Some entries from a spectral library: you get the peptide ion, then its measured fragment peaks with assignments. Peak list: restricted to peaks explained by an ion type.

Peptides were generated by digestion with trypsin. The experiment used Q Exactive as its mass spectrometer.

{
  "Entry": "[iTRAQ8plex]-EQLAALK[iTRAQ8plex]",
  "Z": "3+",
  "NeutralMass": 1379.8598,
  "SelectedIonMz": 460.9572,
  "peakList": [[562.31, 100, "b2"], [451.31, 75, "y1"], [434.25, 53, "b1"], [675.39, 37, "b3"], [635.43, 23, "y3"], [564.39, 23, "y2"], [101.07, 21, "immonium Q"], [746.43, 17, "b4"], [305.21, 15, "intact tag"], [817.46, 13, "b5"], [647.40, 5, "a3"]]
}
Confidence: firm

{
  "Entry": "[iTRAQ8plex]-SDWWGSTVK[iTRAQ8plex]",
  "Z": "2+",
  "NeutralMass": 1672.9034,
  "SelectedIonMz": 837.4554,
  "peakList": [[507.27, 100, "b2"], [451.31, 45, "y1"], [693.34, 28, "b3"], [392.24, 20, "b1"], [305.21, 18, "intact tag"], [795.48, 18, "y5"], [159.09, 11, "immonium W"], [665.35, 10, "a3"], [489.26, 9, "b2-18"], [879.42, 9, "b4"], [1106.51, 6, "b7-18"], [981.55, 6, "y6"], [1167.65, 5, "y7"], [738.46, 5, "y4"], [651.42, 5, "y3"], [1223.58, 5, "b8"]]
}
Confidence: firm

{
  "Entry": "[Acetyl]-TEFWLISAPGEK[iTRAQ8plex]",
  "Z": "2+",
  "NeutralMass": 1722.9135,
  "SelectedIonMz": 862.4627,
  "peakList": [[420.17, 100, "b3"], [734.43, 84, "y4"], [255.10, 66, "b2-18"], [606.25, 63, "b4"], [273.11, 39, "b2"], [392.18, 28, "a3"], [892.50, 26, "y6"], [159.09, 22, "immonium W"], [451.31, 20, "y1"], [578.26, 11, "a4"], [805.47, 11, "y5"], [1005.58, 10, "y7"], [102.06, 9, "immonium E"], [334.15, 5, "FW internal"], [144.07, 4, "b1"], [719.33, 4, "b5"]]
}
Confidence: firm